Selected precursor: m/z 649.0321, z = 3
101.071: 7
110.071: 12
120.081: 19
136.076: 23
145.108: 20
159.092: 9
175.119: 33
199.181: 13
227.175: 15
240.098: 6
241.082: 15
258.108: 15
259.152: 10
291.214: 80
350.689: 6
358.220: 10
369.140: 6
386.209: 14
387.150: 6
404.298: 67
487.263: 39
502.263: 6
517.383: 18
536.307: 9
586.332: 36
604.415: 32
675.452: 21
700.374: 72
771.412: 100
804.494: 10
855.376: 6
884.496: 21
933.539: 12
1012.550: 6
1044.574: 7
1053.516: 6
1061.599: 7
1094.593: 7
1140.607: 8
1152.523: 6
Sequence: [iTRAQ4plex]-NVEVNAIQEEASLLK[iTRAQ4plex] [99%]
Modified residues: an iTRAQ 4-plex tag on the N-terminus and an iTRAQ 4-plex tag on K15
Formula: C79[13C]6H145N21[15N]2O28
Theoretical neutral mass: 1944.0771 Da
Precursor mass error: -1.4 ppm
Bond coverage: 14 of 14
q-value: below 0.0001
Source protein: SPATA31 subfamily H member 1 (Spata31h1, A0A1W2P6U8)
Protein's organism: Mus musculus
Order not shown by the fragments: none
Peaks accounted for: 771.412 -> b6; 291.214 -> y1; 700.374 -> b5; 404.298 -> y2; 487.263 -> b3; 586.332 -> b4; 604.415 -> y4; 675.452 -> y5; 884.496 -> b7; 145.108 -> intact tag; 517.383 -> y3; 227.175 -> internal LL; 258.108 -> internal QE; 199.181 -> internal LL-CO; 933.539 -> y7; 259.152 -> b1; 358.220 -> b2; 804.494 -> y6; 1061.599 -> y8; 101.071 -> immonium Q; 1044.574 -> y8-NH3; 369.140 -> internal QEE-H2O; 387.150 -> internal QEE; 240.098 -> internal QE-H2O; 1012.550 -> b8

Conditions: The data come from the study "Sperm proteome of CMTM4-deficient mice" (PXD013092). The sample originates from Mus musculus. Sample conditions: material: sperm; itraq mix: Cmtm4 knockout and wild type. The protease used was trypsin. Acquired on Q Exactive.